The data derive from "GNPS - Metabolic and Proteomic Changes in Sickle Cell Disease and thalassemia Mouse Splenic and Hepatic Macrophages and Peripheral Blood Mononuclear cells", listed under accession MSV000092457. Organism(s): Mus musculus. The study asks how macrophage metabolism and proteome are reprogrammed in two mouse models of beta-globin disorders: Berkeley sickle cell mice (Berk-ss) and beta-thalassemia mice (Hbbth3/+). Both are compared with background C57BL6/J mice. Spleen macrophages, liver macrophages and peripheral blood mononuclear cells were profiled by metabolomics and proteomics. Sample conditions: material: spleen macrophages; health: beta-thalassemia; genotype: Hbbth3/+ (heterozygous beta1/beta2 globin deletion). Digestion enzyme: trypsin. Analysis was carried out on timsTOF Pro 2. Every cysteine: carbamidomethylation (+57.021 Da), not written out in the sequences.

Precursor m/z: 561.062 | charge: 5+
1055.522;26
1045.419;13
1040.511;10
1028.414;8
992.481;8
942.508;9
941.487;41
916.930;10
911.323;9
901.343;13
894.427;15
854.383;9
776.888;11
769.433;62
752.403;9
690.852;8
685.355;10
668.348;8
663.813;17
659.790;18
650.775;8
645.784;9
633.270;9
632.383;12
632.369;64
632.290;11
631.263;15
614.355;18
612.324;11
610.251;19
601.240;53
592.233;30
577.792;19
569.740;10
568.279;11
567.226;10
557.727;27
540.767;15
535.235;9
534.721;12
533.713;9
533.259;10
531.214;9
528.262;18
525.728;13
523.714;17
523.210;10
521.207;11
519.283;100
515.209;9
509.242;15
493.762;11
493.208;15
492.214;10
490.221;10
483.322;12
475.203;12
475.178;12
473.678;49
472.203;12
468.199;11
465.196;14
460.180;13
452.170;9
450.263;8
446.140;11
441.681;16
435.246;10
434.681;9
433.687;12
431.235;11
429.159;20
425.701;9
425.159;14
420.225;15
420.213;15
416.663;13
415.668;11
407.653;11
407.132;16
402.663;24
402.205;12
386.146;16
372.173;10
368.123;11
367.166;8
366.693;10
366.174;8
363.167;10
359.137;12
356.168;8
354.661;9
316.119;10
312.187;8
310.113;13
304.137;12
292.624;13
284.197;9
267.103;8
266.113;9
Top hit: TM(+15.99)HGHDHNVSSVAIM(+15.99)PNGDHIVSASR
Match probability: 90%
Modifications: oxidation on M2 and oxidation on M15
Matched intensity: 46%
Bond coverage: 12 of 25
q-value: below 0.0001
Species: Mus musculus
Precursor neutral mass: 2800.274 Da
Order taken from the database: T1-H3, G4-H7, A13-P16, G18-D19, S23-R26
Interpreted peaks: 420.225 y4+, 519.283 y5+ +V, 632.369 y6+ +I, 769.433 y7+ +H, 941.487 y9+ +GD, 1055.522 y10+ +N, 528.262 y10++, 386.146 b3+ +TM(+15.99)H, 416.663 b7++, 473.678 b8++ +N, 316.119 b8+++, 1045.419 b9+ +V, 523.210 b9++, 610.251 b11++ +SS, 659.790 b12++ +V, 402.205 y4-H2O+, 614.355 y6-H2O+, 752.403 y7-NH3+, 568.279 y11-NH3++, 425.159 b4-H2O+, 407.653 b7-H2O++, 1028.414 b9-NH3+, 557.727 b10-H2O++, 601.240 b11-H2O++, 650.775 b12-H2O++, 284.197 int. VAI, 310.113 int. GHD, 359.137 int. M(+15.99)PN, 366.174 int. DHI, 521.207 int. PNGDH